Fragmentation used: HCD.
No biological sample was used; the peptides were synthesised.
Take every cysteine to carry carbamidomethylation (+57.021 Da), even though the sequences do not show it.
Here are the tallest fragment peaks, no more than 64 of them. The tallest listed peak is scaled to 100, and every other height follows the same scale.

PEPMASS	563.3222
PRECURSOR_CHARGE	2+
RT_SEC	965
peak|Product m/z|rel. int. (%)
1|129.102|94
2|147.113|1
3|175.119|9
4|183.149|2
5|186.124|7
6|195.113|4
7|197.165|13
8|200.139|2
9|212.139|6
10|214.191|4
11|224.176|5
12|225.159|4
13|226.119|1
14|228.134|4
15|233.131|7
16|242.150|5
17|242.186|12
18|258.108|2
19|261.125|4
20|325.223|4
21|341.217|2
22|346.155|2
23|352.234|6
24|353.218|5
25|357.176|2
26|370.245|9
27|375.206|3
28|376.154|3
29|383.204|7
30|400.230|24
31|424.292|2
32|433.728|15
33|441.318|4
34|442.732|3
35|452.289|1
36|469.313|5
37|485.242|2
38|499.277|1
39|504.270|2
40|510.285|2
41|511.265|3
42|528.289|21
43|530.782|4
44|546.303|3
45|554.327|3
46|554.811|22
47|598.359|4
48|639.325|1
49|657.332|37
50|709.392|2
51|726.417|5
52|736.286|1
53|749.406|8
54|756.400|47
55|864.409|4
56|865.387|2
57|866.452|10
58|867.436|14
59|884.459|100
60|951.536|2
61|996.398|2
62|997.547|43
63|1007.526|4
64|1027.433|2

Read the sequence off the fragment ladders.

Precursor at m/z 563.3222 and 2+, hence neutral mass 1124.630 Da.

y series, C-terminal end first, starting from the mass of water plus a proton (19.018):
y1 175.119: +156.101 = R
y3 400.230: +225.111 = a gap consistent with P + Q
y4 528.289: +128.059 = Q
y5 657.332: +129.043 = E
y6 756.400: +99.068 = V
y7 884.459: +128.059 = Q
y8 997.547: +113.088 = L/I
Gap between the last y ion and the whole peptide (MH+): 128.09 = K

b ions in order from the N-terminus, measured from a proton (1.007):
b2 242.186: +241.179 = a gap consistent with K + L/I
b3 370.245: +128.059 = Q
b4 469.313: +99.068 = V
b5 598.359: +129.046 = E
b6 726.417: +128.058 = Q
How far from the last b ion to MH+ minus water? 381.21 = a stretch that the mass alone does not identify

Partial sequence: KLQVEQ<225.111>R. L = Leu or Ile.

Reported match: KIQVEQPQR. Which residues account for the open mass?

- PQ: calculated 225.111, observed 225.111
The peptide's calculated mass is 1124.630 Da.

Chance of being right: 99%
Peak assignments:
- 175.119: y1
- 400.230: y3
- 528.289: y4
- 657.332: y5
- 756.400: y6
- 884.459: y7
- 442.732: y7^2+
- 997.547: y8
- 499.277: y8^2+
- 242.186: b2
- 370.245: b3
- 469.313: b4
- 598.359: b5
- 726.417: b6
- 383.204: y3-NH3
- 511.265: y4-NH3
- 639.325: y5-H2O
- 866.452: y7-H2O
- 867.436: y7-NH3
- 433.728: y7-H2O^2+
- 224.176: b2-H2O
- 225.159: b2-NH3
- 352.234: b3-H2O
- 353.218: b3-NH3
- 452.289: b4-NH3
- 709.392: b6-NH3
- 214.191: a2
- 441.318: a4
- 554.811: precursor-NH3^2+
- 200.139: int. QV-CO
- 226.119: int. QP
- 228.134: int. QV
- 242.150: int. IQ
- 258.108: int. EQ
- 341.217: int. IQV
- 357.176: int. QVE